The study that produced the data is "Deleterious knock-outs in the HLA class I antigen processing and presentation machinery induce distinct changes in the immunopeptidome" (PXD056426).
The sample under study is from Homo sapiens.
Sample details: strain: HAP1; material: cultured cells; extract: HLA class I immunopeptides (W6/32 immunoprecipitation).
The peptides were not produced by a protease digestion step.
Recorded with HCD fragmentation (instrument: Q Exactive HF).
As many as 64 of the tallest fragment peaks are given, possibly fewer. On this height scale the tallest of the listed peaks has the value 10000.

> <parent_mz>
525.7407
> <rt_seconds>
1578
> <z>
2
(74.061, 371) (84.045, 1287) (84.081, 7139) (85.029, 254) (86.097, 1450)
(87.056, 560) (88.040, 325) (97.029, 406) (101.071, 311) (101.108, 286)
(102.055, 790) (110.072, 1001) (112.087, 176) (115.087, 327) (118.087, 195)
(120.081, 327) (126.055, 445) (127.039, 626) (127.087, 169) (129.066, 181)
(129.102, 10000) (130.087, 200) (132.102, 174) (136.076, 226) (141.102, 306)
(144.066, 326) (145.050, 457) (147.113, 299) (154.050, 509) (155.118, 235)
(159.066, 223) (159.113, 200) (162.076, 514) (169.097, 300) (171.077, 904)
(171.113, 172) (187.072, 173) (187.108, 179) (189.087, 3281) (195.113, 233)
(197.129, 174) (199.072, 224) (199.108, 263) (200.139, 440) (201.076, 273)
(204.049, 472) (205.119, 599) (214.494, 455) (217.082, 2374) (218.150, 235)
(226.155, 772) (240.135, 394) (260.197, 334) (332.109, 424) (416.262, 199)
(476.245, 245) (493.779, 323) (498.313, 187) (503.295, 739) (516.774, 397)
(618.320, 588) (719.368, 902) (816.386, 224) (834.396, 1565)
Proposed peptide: SEDTDSQRL
Confidence: confident
Modified residues: none | Molecular formula: C40H67N13O20 | Calculated monoisotopic mass: 1049.4625 Da | Backbone bonds with an ion: 6 of 8 | Protein: Transcription factor E2F1 (E2F1, Q01094) | Position in protein: 235-243 | Species: Homo sapiens | Measured neutral mass: 1049.467 Da | Order not fixed by the main ion series: S1-E2, Q7-R8
Annotation:
- 74.061: immonium T
- 84.045: immonium E-H2O
- 86.097: immonium L/I
- 88.040: immonium D
- 101.071: immonium Q
- 102.055: immonium E
- 112.087: immonium R-NH3
- 132.102: y1
- 189.087: a2
- 199.072: b2-H2O
- 217.082: b2
- 332.109: b3
- 416.262: y3
- 503.295: y4
- 618.320: y5
- 719.368: y6
- 816.386: y7-H2O
- 834.396: y7